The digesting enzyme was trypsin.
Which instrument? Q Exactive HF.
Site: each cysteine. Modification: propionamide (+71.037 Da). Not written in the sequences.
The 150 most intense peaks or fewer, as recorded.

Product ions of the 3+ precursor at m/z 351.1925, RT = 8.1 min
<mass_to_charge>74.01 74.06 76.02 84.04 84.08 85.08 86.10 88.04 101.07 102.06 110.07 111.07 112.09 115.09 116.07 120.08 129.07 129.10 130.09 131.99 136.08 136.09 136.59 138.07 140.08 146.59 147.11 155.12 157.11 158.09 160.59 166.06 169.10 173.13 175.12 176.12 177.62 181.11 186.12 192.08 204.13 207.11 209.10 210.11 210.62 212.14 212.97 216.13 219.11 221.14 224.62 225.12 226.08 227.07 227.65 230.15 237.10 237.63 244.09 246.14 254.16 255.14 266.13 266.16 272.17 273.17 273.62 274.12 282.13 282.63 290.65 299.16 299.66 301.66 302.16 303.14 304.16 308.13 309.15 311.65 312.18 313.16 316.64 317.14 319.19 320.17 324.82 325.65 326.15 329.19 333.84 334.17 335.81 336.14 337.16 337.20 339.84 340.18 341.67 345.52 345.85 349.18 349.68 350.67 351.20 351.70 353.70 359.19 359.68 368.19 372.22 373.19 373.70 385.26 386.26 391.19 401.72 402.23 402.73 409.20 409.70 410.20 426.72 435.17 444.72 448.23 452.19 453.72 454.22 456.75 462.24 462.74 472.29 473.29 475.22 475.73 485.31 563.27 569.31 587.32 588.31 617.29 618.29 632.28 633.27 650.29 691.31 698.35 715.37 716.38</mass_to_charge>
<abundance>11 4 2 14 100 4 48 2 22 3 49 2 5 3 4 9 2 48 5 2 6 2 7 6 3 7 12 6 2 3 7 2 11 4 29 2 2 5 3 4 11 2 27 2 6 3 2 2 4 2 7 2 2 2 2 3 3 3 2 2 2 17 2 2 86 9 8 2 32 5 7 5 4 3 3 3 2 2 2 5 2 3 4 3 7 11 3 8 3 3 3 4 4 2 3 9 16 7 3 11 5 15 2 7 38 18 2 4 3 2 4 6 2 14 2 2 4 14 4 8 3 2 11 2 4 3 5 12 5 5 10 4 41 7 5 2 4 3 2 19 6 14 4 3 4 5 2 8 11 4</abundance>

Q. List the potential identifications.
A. KAHQDSLPR - firm, 99%

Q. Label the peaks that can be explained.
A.
84.04 → Imm-Q-NH3
84.08 → Imm-K-NH3
85.08 → Imm-K-NH3 13C
86.10 → Imm-L/I
88.04 → Imm-D
101.07 → Imm-Q
110.07 → Imm-H
111.07 → Imm-H 13C
112.09 → Imm-R-NH3
136.59 → y2++
157.11 → y1-H2O
158.09 → y1-NH3
160.59 → b3-NH3++
169.10 → b3++
175.12 → y1
176.12 → y1 13C
181.11 → int. AH-CO
209.10 → int. AH
210.11 → int. AH 13C
224.62 → b4-NH3++
225.12 → b4-NH3++ 13C
244.09 → int. QD
254.16 → y2-H2O
255.14 → y2-NH3
266.13 → int. HQ
272.17 → y2
273.17 → y2 13C
282.13 → b5-NH3++
282.63 → b5-NH3++ 13C
290.65 → b5++
319.19 → b3-H2O
320.17 → b3-NH3
325.65 → b6-NH3++
326.15 → b6-NH3++ 13C
337.16 → int. AHQ
337.20 → b3
345.52 → p-NH3+++
345.85 → p-NH3+++ 13C
349.18 → y6-H2O++
349.68 → y6-H2O++ 13C
385.26 → y3
386.26 → y3 13C
426.72 → y7++
448.23 → b4-NH3
452.19 → int. AHQD
453.72 → y8-NH3++
462.24 → y8++
462.74 → y8++ 13C
472.29 → y4
473.29 → y4 13C
587.32 → y5
588.31 → y5 13C
650.29 → b6-NH3
698.35 → y6-NH3
715.37 → y6

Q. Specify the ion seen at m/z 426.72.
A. The ion observed at m/z 426.72 is y7++. It represents the last 7 residues (HQDSLPR), charge 2+.